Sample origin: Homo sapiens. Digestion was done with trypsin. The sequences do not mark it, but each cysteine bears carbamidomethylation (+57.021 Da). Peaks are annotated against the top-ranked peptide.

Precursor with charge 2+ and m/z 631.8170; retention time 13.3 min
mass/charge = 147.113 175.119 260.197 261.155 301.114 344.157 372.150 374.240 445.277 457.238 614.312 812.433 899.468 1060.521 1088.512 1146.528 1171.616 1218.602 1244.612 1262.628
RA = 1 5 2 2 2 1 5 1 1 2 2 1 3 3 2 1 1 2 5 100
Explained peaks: 175.119 (y1 +R); 1088.512 (b11); 812.433 (y8-NH3); 899.468 (y9-NH3); 1146.528 (y11-NH3); 1060.521 (a11); 1262.628 (prec)
Top hit: VSCSGGRSPTVR
Reliability: 60%
Competing matches: none in contention